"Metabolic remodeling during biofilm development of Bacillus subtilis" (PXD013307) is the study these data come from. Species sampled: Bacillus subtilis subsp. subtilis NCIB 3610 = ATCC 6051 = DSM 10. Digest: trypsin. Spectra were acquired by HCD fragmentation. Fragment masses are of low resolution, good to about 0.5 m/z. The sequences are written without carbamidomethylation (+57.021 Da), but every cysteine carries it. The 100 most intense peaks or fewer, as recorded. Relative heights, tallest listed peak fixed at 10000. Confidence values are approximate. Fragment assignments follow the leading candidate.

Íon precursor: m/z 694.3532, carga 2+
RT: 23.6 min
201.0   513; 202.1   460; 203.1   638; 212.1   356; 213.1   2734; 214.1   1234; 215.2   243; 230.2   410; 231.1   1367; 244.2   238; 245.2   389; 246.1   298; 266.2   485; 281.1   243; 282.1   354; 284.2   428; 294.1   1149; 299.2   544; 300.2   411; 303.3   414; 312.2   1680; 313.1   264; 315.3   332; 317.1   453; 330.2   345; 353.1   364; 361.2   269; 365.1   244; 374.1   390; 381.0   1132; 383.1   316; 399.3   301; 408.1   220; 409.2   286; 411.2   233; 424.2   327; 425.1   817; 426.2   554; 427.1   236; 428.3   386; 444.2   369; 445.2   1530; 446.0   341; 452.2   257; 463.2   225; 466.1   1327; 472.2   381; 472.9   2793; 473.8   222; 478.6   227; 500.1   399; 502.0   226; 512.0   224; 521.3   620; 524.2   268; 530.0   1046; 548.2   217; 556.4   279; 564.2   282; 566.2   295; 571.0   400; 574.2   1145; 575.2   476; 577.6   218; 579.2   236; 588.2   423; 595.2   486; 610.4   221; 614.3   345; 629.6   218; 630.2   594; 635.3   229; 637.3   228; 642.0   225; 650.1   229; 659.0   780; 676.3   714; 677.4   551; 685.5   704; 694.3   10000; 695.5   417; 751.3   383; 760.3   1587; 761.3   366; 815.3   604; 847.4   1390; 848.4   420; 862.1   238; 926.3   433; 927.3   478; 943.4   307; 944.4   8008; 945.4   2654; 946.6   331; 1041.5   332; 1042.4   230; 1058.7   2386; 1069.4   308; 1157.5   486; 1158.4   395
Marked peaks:
303.3: y2 +KR
374.1: y3 +A
445.2: y4 +A
574.2: y5 +E
760.3: y6 +W
381.0: y6++
847.4: y7 +S
944.4: y8 +P
472.9: y8++
1058.7: y9 +N
530.0: y9++
1157.5: y10 +V
231.1: b2 +ET
330.2: b3 +V
444.2: b4 +N
943.4: b8
1041.5: y9-NH3
213.1: b2-H2O
312.2: b3-H2O
524.2: b5-NH3
926.3: b8-NH3
203.1: a2
685.5: precursor-H2O++
446.0: y4 13C
575.2: y5 13C
761.3: y6 13C
848.4: y7 13C
945.4: y8 13C
1042.4: y9-NH3 13C
1158.4: y10 13C
Likeliest peptide: ETVNPSWEAAKR - 0.99
Modified residues: none | Molecular formula: C60H94N18O20 | Monoisotopic mass: 1386.6892 Da | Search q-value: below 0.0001 | Taxon: Bacillus subtilis | Measured neutral mass: 1386.692 Da